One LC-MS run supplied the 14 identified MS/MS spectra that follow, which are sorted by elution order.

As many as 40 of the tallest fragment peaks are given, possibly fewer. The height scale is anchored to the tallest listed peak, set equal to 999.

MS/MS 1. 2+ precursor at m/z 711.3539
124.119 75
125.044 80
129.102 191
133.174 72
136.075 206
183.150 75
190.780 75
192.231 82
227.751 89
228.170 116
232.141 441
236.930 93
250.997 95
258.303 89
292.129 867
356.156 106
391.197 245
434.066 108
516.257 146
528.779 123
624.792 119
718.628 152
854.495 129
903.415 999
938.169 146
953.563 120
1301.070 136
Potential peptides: {"YQVKPGETTADGR": 0.90}
From protein: NADH-quinone oxidoreductase subunit E (THSYN_24455, A0A2K8UDX1)
Location: 122-134
Order not shown by the fragments: Y1-Q2, P5-D11, G12-R13
Peak annotations: {"y2": 232.14, "y9": 903.42, "y10(2+)": 516.26, "b2": 292.13, "b3": 391.20, "internal VK": 228.17, "Y immonium": 136.08}

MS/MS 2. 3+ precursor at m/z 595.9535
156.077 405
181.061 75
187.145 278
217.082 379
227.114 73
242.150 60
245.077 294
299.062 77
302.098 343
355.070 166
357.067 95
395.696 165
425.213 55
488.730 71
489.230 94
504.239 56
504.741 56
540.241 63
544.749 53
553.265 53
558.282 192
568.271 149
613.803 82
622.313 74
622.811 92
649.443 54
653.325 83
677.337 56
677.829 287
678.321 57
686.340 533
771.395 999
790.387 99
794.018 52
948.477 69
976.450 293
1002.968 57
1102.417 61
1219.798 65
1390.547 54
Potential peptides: {"DEGLQQGRDEGLQQGR": 0.90}
From protein: DUF4351 domain-containing protein (THSYN_25030, A0A2K8UEC7)
Location: 244-259
Order not shown by the fragments: D1-E2, G7-R16
Peak annotations: {"y10(2+)": 558.28, "y11(2+)": 622.31, "y12(2+)": 686.34, "y14(2+)": 771.40, "b2": 245.08, "b3": 302.10, "y11-NH3(2+)": 613.80, "y12-H2O(2+)": 677.34, "y12-NH3(2+)": 677.83, "a2": 217.08, "internal LQ": 242.15, "y11(2+) isotope": 622.81}

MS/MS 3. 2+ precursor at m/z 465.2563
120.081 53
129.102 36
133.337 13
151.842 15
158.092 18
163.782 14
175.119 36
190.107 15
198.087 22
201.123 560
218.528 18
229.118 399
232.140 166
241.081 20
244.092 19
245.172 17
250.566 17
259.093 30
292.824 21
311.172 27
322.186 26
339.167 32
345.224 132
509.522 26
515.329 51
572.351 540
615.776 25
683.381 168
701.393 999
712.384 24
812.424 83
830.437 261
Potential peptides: {"VEEGGLIGR": 0.99}
From protein: Periplasmic chaperone PpiD (THSYN_17745, A0A2K8UAK7)
Location: 535-543
Order not shown by the fragments: G5-L6
Peak annotations: {"y1": 175.12, "y2": 232.14, "y3": 345.22, "y5": 515.33, "y6": 572.35, "y7": 701.39, "y8": 830.44, "b2": 229.12, "y1-NH3": 158.09, "y7-H2O": 683.38, "y8-H2O": 812.42, "a2": 201.12, "internal EE-H2O": 241.08, "internal EGG": 244.09, "internal EE": 259.09}

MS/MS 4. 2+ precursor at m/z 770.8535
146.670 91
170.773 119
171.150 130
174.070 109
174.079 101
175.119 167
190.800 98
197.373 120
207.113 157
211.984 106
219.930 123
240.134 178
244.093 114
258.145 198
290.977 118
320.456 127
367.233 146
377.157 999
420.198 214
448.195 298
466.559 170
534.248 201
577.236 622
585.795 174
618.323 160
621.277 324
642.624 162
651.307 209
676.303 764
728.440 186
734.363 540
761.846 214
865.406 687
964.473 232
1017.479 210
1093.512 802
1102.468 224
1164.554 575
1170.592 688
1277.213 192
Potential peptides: {"(-17.03)-QQHAEVMLSGGMGGR": 0.99}
From protein: Dinitrogenase iron-molybdenum cofactor biosynthesis protein (THSYN_19120, A0A2K8UB87)
Location: 62-76
Order not shown by the fragments: Q1-Q2, M12-G14
Peak annotations: {"y1": 175.12, "y4": 420.20, "y6": 534.25, "y7": 621.28, "y8": 734.36, "y9": 865.41, "y10": 964.47, "y11": 1093.51, "y12": 1164.55, "y13(2+)": 651.31, "b3": 377.16, "b4": 448.20, "b5": 577.24, "b6": 676.30, "prec-H2O(2+)": 761.85, "internal LSG-H2O": 240.13, "internal LSG": 258.15}

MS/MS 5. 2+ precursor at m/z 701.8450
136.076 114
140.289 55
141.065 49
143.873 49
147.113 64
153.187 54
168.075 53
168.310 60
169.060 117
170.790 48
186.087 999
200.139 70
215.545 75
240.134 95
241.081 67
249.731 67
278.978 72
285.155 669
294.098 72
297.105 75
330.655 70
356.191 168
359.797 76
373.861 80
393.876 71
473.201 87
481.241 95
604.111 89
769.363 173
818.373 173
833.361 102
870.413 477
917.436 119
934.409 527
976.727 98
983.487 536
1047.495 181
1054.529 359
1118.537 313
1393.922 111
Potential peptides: {"ANVALTSNYM(+15.99)FR": 0.90}
From protein: Uncharacterized protein (THSYN_00350, A0A2K8U1W5)
Location: 38-49
Order not shown by the fragments: A1-N2, S7-R12
Peak annotations: {"y6": 833.36, "y7": 934.41, "y8": 1047.50, "y9": 1118.54, "b2": 186.09, "b3": 285.16, "b4": 356.19, "y6-CH4SO": 769.36, "y7-CH4SO": 870.41, "y8-CH4SO": 983.49, "y9-CH4SO": 1054.53, "b2-H2O": 168.08, "b2-NH3": 169.06, "b9-NH3": 917.44, "Y immonium": 136.08}

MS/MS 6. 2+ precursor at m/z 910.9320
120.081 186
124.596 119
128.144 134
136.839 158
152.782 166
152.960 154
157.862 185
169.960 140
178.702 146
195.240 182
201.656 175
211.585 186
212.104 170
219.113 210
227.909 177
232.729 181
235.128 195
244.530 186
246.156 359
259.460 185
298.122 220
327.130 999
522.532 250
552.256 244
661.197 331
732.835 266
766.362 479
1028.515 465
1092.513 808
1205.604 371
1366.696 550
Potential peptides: {"FAAPNDIAGM(+15.99)QSQIDAR": 0.90}
From protein: O-acetylhomoserine aminocarboxypropyltransferase (THSYN_21700, A0A2K8UCH9)
Location: 127-143
Order not shown by the fragments: F1-A2, P4-D6, A8-D15, A16-R17
Peak annotations: {"y2": 246.16, "y10": 1092.51, "y11": 1205.60, "y14(2+)": 766.36, "b2": 219.11, "y10-CH4SO": 1028.52, "internal PND": 327.13, "F immonium": 120.08}

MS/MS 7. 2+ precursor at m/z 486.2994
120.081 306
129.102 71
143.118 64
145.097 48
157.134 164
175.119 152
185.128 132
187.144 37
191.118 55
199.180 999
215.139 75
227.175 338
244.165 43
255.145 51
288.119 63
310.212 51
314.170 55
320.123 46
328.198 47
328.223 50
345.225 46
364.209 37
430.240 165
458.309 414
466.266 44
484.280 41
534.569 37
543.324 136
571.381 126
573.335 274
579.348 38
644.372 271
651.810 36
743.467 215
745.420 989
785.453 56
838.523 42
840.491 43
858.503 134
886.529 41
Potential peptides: {"LLTADLAVR": 0.99}
From protein: Alpha-2-macroglobulin (THSYN_11970, A0A2K8U7S7)
Location: 849-857
Order not shown by the fragments: A7-V8
Peak annotations: {"y1": 175.12, "y3": 345.23, "y4": 458.31, "y5": 573.34, "y6": 644.37, "y7": 745.42, "y8": 858.50, "b2": 227.18, "b3": 328.22, "y3-NH3": 328.20, "y7-H2O(2+)": 364.21, "y8-H2O": 840.49, "b3-H2O": 310.21, "a2": 199.18, "internal LA-CO": 157.13, "internal LA": 185.13, "internal LT-CO": 187.14, "internal LT": 215.14, "internal TAD": 288.12}

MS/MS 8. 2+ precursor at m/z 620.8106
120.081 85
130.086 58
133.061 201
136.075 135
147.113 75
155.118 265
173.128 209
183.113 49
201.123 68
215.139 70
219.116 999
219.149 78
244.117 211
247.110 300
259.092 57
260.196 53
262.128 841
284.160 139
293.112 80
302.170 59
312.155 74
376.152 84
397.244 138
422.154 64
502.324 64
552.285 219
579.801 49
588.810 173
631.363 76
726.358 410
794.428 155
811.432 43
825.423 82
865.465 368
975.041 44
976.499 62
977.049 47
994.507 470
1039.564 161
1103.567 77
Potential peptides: {"M(+15.99)VEAYEELLK": 0.99}
From protein: Zinc ribbon-containing protein (THSYN_22035, A0A2K8UCT9)
Location: 17-26
Order not shown by the fragments: M1-V2, E7-L8
Peak annotations: {"y1": 147.11, "y2": 260.20, "y4": 502.32, "y5": 631.36, "y6": 794.43, "y7": 865.47, "y8": 994.51, "b2": 247.11, "b3": 376.15, "y1-NH3": 130.09, "y8-H2O": 976.50, "b2-CH4SO": 183.11, "b3-CH4SO": 312.16, "a2": 219.12, "prec-CH4SO(2+)": 588.81, "internal EE": 259.09, "internal YE": 293.11, "internal YEE": 422.15, "Y immonium": 136.08}

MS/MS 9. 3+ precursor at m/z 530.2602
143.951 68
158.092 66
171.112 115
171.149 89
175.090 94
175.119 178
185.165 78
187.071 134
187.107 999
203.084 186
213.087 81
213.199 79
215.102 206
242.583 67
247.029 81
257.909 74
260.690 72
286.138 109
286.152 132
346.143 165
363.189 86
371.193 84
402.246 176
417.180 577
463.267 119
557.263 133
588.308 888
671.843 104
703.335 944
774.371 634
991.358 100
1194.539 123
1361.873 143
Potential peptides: {"DVMAVADLADGEVQR": 0.99}
From protein: Carboxymuconolactone decarboxylase (THSYN_19860, A0A2K8UBM1)
Location: 113-127
Order not shown by the fragments: D1-V2, V5-L8, G11-E12, V13-Q14
Peak annotations: {"y1": 175.12, "y3": 402.25, "y5": 588.31, "y6": 703.34, "y7": 774.37, "b2": 215.10, "b3": 346.14, "b4": 417.18, "y1-NH3": 158.09, "y2-NH3": 286.15, "a2": 187.11, "internal AV": 171.11, "internal MA-CO": 175.09, "internal AD": 187.07, "internal MA": 203.08, "internal VAD": 286.14, "internal ADLA": 371.19}

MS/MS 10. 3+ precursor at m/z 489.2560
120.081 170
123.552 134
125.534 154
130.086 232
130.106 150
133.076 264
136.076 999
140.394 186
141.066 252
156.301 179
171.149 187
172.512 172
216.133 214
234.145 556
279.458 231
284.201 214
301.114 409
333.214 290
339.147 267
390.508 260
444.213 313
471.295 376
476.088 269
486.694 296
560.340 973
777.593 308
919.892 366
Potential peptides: {"ADNLTDYLQVVSK": 0.90}
From protein: DUF2333 domain-containing protein (THSYN_19225, A0A2K8UBA2)
Location: 203-215
Order not shown by the fragments: A1-N3, L4-L8, Q9-V10, S12-K13
Peak annotations: {"y2": 234.15, "y3": 333.21, "y5": 560.34, "b3": 301.11, "y1-NH3": 130.09, "y2-H2O": 216.13, "Y immonium": 136.08}

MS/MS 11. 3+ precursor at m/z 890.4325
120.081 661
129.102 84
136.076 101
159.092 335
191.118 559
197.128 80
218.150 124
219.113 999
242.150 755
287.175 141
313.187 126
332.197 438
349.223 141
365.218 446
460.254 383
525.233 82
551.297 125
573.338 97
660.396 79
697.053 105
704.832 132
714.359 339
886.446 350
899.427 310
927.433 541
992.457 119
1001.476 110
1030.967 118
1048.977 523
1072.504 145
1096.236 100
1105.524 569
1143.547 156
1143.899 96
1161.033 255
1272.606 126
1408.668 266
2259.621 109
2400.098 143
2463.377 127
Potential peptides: {"FALQINEGPYQHQAADTAYWFAK": 0.99}
From protein: Sulfurtransferase TusD (THSYN_22535, A0A2K8UH71)
Location: 3-25
Order not shown by the fragments: F1-A2, N6-E7, G8-Q11, H12-Q13, T17-A18, A22-K23
Peak annotations: {"y2": 218.15, "y3": 365.22, "y4": 551.30, "y5": 714.36, "y7": 886.45, "y8": 1001.48, "y9": 1072.50, "y10": 1143.55, "y12": 1408.67, "y12(2+)": 704.83, "y16(2+)": 927.43, "y18(2+)": 1048.98, "y19(2+)": 1105.52, "b2": 219.11, "b3": 332.20, "b4": 460.25, "b5": 573.34, "y1-H2O": 129.10, "y20-NH3(2+)": 1161.03, "a2": 191.12, "internal LQ": 242.15, "internal ALQ": 313.19, "F immonium": 120.08, "Y immonium": 136.08, "W immonium": 159.09}

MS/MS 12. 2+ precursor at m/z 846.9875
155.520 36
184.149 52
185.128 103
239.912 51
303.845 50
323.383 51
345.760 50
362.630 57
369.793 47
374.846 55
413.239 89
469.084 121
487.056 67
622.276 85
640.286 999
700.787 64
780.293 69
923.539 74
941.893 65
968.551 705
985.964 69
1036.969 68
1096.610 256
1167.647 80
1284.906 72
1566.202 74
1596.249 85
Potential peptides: {"LALDLAQPALAAEAVAR": 0.90}
From protein: Uncharacterized protein (THSYN_16815, A0A2K8UA30)
Location: 80-96
Order not shown by the fragments: L1-A2, L3-D4, P8-R17
Peak annotations: {"y10": 968.55, "y11": 1096.61, "y12": 1167.65, "b2": 185.13, "b4": 413.24}

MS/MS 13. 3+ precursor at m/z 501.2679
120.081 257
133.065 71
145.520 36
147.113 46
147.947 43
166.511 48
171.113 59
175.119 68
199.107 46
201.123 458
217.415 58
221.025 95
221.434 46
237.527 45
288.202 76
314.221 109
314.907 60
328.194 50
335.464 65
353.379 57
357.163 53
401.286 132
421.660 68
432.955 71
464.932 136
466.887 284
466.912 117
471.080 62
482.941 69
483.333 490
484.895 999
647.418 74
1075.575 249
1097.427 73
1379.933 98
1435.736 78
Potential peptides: {"DIPTPDESFVIIR": 0.90}
From protein: Phosphoribulokinase (THSYN_17395, A0A2K8UAD2)
Location: 227-239
Order not shown by the fragments: D1-T4, P5-S8, F9-V10
Peak annotations: {"y1": 175.12, "y2": 288.20, "y3": 401.29, "y5": 647.42, "y9": 1075.58, "a2": 201.12, "F immonium": 120.08}

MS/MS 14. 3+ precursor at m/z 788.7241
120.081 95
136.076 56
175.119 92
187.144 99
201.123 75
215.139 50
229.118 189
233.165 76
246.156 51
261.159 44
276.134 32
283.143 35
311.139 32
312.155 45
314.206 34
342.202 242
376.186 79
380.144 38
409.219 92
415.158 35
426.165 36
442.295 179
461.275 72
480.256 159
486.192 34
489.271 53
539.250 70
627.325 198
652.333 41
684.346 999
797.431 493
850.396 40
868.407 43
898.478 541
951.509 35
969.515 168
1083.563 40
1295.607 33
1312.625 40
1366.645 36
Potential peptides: {"LDLFYDTLADNNATIGFAYAR": 0.99}
From protein: Porin domain-containing protein (THSYN_28225, A0A2K8UHC5)
Location: 315-335
Order not shown by the fragments: L1-D2, D6-T7, L8-A9, D10-N11
Peak annotations: {"y1": 175.12, "y2": 246.16, "y3": 409.22, "y4": 480.26, "y5": 627.33, "y6": 684.35, "y7": 797.43, "y8": 898.48, "y9": 969.52, "y10": 1083.56, "y12": 1312.63, "b2": 229.12, "b3": 342.20, "b4": 489.27, "b5": 652.33, "b7": 868.41, "y9-H2O": 951.51, "y12-NH3": 1295.61, "y13-NH3": 1366.65, "b7-H2O": 850.40, "a2": 201.12, "a3": 314.21, "a4": 461.28, "internal TL-CO": 187.14, "internal TL": 215.14, "internal LF-CO": 233.17, "internal LF": 261.16, "internal GFA": 276.13, "internal FY-CO": 283.14, "internal FY": 311.14, "internal DLF": 376.19, "internal YDT": 380.14, "internal ADNN": 415.16, "internal FYD": 426.17, "internal DLFY": 539.25, "F immonium": 120.08, "Y immonium": 136.08}

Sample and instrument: Source organism: Candidatus Thiodictyon syntrophicum str. Cad16. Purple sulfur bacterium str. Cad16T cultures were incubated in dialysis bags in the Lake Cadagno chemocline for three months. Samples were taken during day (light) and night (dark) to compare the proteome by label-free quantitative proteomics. The enzyme used for digestion was trypsin. Precursors were fragmented using HCD; instrument: Q Exactive.